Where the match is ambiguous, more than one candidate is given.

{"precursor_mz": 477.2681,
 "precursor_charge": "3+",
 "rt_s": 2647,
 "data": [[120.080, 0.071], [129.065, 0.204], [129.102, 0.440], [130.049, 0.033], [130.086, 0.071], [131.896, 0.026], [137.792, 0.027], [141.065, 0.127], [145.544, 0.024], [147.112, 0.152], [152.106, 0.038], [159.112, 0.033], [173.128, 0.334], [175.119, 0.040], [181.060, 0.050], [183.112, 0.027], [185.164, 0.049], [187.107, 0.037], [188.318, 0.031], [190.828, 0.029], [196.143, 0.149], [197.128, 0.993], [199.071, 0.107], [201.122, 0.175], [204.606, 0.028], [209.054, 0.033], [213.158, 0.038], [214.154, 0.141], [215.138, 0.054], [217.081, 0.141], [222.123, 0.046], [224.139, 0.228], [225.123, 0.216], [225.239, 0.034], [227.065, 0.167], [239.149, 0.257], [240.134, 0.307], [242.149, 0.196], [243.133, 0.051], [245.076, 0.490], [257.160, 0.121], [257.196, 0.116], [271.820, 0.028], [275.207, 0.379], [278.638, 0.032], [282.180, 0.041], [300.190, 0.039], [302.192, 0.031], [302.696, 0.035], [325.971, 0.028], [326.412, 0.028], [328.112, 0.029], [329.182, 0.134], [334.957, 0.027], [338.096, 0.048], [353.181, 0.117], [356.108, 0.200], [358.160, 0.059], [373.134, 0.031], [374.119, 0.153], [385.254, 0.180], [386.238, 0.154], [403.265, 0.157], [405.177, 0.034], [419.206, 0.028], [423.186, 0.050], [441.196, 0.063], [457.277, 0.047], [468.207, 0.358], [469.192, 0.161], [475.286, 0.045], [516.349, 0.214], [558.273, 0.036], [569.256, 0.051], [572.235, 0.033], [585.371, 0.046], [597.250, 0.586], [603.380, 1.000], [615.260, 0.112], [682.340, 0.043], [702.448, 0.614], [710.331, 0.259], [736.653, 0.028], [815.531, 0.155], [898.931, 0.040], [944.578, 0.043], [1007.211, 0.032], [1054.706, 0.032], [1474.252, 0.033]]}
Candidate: QLEDELVSLQKK
Confidence: 0.99
Alternative assignments: none in contention
Modifications: none
Theoretical neutral mass: 1428.7824 Da
Precursor mass error: +0.0 ppm
Share of listed intensity explained: 71%
Cleavages seen: 9 of 11
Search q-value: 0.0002
Precursor neutral mass: 1428.782 Da
Fragment matches: 129.10 (y1-H2O), 130.09 (y1-NH3), 147.11 (y1), 159.11 (internal VS-CO), 173.13 (internal SL-CO), 183.11 (internal SL-H2O), 185.16 (internal LV-CO), 187.11 (internal VS), 201.12 (internal SL), 213.16 (internal LV), 214.15 (a2), 215.14 (internal LE-CO), 217.08 (internal ED-CO), 224.14 (b2-H2O), 225.12 (b2-NH3), 227.07 (internal ED-H2O), 242.15 (b2), 243.13 (internal LE), 245.08 (internal ED), 257.16 (internal QK), 257.20 (y2-H2O), 275.21 (y2), 282.18 (internal LVS-H2O), 300.19 (internal LVS), 302.19 (y5++), 329.18 (internal SLQ), 353.18 (b3-H2O), 356.11 (internal EDE-H2O), 358.16 (internal LED), 374.12 (internal EDE), 385.25 (y3-H2O), 386.24 (y3-NH3), 403.27 (y3), 457.28 (internal SLQK), 468.21 (b4-H2O), 469.19 (b4-NH3), 516.35 (y4), 585.37 (y5-H2O), 597.25 (b5-H2O), 603.38 (y5), 615.26 (b5), 702.45 (y6), 710.33 (b6-H2O), 815.53 (y7), 944.58 (y8)

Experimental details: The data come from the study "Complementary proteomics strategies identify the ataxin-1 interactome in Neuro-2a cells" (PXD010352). Sample: Mus musculus. Sample conditions: strain: Neuro-2a; material: cell lysate pulldown; genotype: GFP-ataxin-1[85Q] expression; treatment: arsenite; dose: 300 uM; time: 1 h arsenite after 24 h transfection; extract: GFP-trap pulldown. The protease here was trypsin. The experiment used Q Exactive as its mass spectrometer.